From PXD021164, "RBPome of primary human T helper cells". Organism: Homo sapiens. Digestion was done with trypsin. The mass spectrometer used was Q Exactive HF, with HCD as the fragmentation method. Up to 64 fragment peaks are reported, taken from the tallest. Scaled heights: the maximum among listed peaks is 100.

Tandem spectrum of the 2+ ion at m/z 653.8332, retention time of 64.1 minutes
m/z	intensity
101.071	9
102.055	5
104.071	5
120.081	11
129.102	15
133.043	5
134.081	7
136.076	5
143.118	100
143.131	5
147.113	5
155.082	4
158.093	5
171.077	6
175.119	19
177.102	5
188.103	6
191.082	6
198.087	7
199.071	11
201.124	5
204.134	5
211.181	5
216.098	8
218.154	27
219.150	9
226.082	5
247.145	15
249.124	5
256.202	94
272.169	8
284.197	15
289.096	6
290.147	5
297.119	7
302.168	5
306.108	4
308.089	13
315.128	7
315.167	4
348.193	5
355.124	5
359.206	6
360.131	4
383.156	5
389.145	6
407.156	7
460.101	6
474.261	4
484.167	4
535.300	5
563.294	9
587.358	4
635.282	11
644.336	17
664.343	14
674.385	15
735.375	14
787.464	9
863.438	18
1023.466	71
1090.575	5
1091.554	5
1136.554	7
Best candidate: (+57.02)-LIC(+57.02)QATGFSPR (0.80); or something else (0.20)
Measured neutral mass: 1305.652 Da
Marked peaks:
* 143.12 = a1
* 256.20 = a2
* 1023.47 = y9
* 175.12 = y1
* 863.44 = y8
* 284.20 = b2
* 735.38 = y7
* 664.34 = y6
* 120.08 = immonium F
* 563.29 = y5
* 101.07 = immonium Q
* 272.17 = y2
* 1136.55 = y10
* 359.21 = y3
* 289.10 = int. C(+57.02)Q
* 133.04 = immonium C(cam)
* 158.09 = y1-NH3
* 360.13 = int. C(+57.02)QA